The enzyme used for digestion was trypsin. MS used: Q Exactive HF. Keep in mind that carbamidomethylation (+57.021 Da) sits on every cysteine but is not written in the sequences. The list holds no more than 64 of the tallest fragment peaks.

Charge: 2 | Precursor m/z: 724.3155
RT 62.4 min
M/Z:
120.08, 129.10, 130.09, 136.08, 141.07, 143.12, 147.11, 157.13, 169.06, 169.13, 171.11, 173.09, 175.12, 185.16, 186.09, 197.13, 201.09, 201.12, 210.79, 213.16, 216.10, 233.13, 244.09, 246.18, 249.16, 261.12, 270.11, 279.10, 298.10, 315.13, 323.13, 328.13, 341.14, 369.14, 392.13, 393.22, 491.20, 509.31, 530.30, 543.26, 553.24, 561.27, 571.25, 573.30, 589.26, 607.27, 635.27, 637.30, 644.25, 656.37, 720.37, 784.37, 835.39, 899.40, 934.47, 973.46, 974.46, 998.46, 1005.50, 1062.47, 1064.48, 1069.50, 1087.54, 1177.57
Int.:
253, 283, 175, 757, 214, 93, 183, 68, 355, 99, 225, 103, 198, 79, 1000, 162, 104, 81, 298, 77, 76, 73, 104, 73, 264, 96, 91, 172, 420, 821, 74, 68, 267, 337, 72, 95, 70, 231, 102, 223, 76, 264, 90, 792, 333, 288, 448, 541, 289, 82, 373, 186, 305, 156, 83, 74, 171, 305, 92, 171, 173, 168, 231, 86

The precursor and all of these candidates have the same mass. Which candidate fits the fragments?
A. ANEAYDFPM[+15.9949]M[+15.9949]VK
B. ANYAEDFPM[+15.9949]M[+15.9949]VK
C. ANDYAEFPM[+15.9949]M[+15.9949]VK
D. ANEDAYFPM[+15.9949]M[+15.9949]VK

ANEAYDFPM[+15.9949]M[+15.9949]VK, labeled A.

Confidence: very strong
Peak assignments:
b2+	186.09
b3+	315.13
y5-CH4SO+	573.30
imm(Y)	136.08
y5+	637.30
b3-NH3+	298.10
y6-CH4SO+	720.37
b2-NH3+	169.06
b4-NH3+	369.14
y8-CH4SO+	998.46
y7-CH4SO+	835.39
y1-H2O+	129.10
imm(F)	120.08
y6+	784.37
y1+	147.11
y1-NH3+	130.09
y8+	1062.47
y9-CH4SO+	1069.50
y7+	899.40
y3+	393.22
y2+	246.18
internal PM[+15.9949]M[+15.9949]	392.13
internal PM[+15.9949]M[+15.9949]V	491.20